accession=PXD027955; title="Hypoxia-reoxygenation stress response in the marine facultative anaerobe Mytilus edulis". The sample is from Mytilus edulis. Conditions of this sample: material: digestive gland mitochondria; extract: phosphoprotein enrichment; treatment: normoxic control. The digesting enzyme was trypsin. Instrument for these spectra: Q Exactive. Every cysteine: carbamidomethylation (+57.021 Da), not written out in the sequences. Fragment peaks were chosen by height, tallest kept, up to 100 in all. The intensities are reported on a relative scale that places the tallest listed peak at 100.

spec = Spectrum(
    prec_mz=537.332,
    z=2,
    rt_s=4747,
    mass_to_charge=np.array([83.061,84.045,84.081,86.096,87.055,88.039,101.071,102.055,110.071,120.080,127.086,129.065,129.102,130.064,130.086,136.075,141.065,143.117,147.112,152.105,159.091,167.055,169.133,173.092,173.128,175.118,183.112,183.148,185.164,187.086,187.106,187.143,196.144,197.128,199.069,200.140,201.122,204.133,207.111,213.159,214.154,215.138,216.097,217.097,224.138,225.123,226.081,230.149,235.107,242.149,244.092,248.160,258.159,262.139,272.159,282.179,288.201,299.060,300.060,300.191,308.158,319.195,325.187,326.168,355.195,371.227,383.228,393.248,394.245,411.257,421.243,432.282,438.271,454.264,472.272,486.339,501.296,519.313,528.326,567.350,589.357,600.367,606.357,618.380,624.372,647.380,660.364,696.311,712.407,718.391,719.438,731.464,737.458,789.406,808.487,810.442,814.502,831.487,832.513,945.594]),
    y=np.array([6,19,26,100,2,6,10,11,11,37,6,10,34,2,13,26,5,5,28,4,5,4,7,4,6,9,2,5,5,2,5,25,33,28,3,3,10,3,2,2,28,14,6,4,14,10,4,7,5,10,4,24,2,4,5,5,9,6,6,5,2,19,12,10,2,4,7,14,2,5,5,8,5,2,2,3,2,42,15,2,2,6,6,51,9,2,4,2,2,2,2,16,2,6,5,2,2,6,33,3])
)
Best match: QLTIVSLATK (prob. 0.99)
Modifications: none; Explained intensity: 67%; Cleavages seen: 9 of 9; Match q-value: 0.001; From protein: COPS7 (MEDL_60565, A0A8S3UTK1); Neutral mass: 1072.649 Da; Specificity: one end was not made by the enzyme
Marked peaks: y1 (147.112); y2 (248.160); y3 (319.195); y4 (432.282); y5 (519.313); y6 (618.380); y7 (731.464); y8 (832.513); y9 (945.594); b2 (242.149); y1-H2O (129.102); y1-NH3 (130.086); y2-H2O (230.149); y6-H2O (600.367); y8-H2O (814.502); b2-H2O (224.138); b2-NH3 (225.123); b3-H2O (325.187); b3-NH3 (326.168); b4-H2O (438.271); b6-H2O (624.372); b7-H2O (737.458); b8-H2O (808.487); a1 (101.071); a2 (214.154); precursor-H2O 2+ (528.326); int. AT (173.092); int. SL-CO (173.128); int. SL-H2O (183.112); int. IV-CO (185.164); int. VS (187.106); int. LT-CO (187.143); int. LT-H2O (197.128); int. SL (201.122); int. IV (213.159); int. LT (215.138); int. SLA (272.159); int. IVS-H2O (282.179); int. IVS (300.191); int. VSLA (371.227); imm(Q-NH3) (84.045); imm(K-NH3) (84.081); imm(L/I) (86.096)